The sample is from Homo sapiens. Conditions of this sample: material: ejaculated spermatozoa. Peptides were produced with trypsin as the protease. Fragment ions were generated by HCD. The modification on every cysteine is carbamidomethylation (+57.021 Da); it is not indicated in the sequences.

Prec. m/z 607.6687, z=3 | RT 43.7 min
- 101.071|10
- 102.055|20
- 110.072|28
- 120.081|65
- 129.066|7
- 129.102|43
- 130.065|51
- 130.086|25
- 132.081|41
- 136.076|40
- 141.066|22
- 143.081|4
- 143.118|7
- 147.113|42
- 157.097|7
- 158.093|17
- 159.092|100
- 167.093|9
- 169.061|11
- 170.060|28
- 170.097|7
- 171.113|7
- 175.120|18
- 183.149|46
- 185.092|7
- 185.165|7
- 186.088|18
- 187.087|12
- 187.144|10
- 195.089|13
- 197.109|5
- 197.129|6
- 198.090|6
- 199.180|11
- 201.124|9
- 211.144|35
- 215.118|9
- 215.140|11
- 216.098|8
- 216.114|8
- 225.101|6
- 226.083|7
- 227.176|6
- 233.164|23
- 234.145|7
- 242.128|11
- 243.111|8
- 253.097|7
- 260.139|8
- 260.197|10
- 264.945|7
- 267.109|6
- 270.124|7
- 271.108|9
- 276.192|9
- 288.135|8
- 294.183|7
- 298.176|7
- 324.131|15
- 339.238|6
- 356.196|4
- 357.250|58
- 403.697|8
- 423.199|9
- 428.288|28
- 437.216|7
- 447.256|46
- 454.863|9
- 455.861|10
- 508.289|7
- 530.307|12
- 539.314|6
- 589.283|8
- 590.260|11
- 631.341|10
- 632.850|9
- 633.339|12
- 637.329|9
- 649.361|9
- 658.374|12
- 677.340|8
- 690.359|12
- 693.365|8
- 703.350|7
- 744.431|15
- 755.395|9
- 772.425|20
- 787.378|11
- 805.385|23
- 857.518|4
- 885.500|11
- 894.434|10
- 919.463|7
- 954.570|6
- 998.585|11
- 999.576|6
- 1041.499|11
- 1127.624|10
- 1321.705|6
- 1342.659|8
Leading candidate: WTLVGHELLNTEAPLK
Chance of being right: 0.99
Calculated mass: 1819.9832 Da
Mass error: +0.6 ppm
Bond coverage: 12 of 15
Organism: Homo sapiens
Observed mass: 1819.984 Da
Peak assignments:
147.113,y1
260.197,y2
357.250,y3
428.288,y4
658.374,y6
772.425,y7
885.500,y8
998.585,y9
1127.624,y10
1321.705,y12
288.135,b2
632.850,b11++
129.102,y1-H2O
130.086,y1-NH3
339.238,y3-H2O
539.314,y5-H2O
755.395,y7-NH3
270.124,b2-H2O
805.385,b7-H2O
260.139,a2
324.131,internal GHE
423.199,internal VGHE
437.216,internal GHEL
102.055,imm E
110.072,imm H
159.092,imm W